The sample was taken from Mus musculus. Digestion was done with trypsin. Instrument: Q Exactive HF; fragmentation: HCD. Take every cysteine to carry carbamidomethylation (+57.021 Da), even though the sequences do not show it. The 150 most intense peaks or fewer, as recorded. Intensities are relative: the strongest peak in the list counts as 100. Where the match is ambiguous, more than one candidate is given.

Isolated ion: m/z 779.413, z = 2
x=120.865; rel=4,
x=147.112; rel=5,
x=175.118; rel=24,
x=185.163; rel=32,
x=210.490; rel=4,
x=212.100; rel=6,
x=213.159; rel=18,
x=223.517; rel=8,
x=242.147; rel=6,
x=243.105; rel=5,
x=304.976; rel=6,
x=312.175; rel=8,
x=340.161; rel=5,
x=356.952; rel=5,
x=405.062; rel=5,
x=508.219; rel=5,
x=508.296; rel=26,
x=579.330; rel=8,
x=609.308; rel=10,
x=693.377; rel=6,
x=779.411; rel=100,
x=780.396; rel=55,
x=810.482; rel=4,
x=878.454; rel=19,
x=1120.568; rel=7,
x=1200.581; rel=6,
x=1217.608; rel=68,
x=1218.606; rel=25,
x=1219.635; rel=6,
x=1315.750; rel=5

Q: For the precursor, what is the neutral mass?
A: Taking the proton mass 1.00728 off the m/z and then multiplying by 2 gives 1556.811 Da.

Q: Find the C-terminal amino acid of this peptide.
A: That is arginine (R).

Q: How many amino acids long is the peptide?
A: 14 residues long.

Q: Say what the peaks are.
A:
  175.12 y1 +R
  312.18 y2 +H
  508.30 y4 +PV
  579.33 y5 +A
  693.38 y6 +N
  878.45 y8 +GQ
  1217.61 y11 +PNQ
  609.31 y11^2
  213.16 b2 +VL
  1200.58 y11-NH3
  185.16 a2
  779.41 precursor^2
  212.10 int. PN
  242.15 int. LQ
  340.16 int. QPN
  1218.61 y11 13C

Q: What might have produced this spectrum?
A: VLQPNQGQNAPVHR (prob. 99%)

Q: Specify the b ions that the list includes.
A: b2.

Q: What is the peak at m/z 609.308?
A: mz=609.308; ion=y11^2; description=the last 11 residues (PNQGQNAPVHR), charge 2+

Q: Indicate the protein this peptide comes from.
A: Centriolar coiled-coil protein of 110 kDa (Ccp110, Q7TSH4), residues 940 to 953.

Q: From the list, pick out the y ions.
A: y1, y2, y4, y5, y6, y8 and y11.